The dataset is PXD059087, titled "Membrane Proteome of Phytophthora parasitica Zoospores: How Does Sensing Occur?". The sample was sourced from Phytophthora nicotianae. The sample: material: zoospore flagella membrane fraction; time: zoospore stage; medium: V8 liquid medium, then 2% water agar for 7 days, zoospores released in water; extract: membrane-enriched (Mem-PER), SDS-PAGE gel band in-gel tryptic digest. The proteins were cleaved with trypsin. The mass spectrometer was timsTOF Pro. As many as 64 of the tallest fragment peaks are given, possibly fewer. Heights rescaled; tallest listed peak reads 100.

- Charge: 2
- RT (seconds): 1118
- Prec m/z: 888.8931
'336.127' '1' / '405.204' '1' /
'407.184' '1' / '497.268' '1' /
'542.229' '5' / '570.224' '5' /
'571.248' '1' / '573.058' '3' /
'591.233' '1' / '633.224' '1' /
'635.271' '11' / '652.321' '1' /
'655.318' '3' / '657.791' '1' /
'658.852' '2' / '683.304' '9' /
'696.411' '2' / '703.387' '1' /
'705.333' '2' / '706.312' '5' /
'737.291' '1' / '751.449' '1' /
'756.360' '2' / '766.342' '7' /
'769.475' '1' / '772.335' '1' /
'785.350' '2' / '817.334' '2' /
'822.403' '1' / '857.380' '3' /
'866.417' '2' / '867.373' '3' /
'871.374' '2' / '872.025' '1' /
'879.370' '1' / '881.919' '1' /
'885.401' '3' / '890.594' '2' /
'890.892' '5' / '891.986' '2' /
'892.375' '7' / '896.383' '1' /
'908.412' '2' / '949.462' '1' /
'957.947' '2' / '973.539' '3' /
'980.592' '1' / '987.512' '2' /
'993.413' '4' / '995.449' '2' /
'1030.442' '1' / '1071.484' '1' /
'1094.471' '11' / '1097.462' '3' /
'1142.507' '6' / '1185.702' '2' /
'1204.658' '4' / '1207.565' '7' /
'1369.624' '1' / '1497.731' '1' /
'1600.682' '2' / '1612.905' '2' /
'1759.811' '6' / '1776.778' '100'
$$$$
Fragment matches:
* 1776.778 = p
* 1094.471 = y10
* 635.271 = y5
* 683.304 = b6
* 892.375 = y8
* 766.342 = b7-18
* 1207.565 = y11
* 1142.507 = b11
* 706.312 = y6
* 542.229 = a5
* 570.224 = b5
* 993.413 = y9
* 885.401 = b8
* 817.334 = y7-18
* 1071.484 = b10
Call: YADGYITTGEAPEDM(ox)K, probability 0.90
PTMs: oxidation on M15
Mass error: +8.8 ppm
Share of listed intensity explained: 67%
Bonds covered: 6 of 15
Neutral mass: 1775.772 Da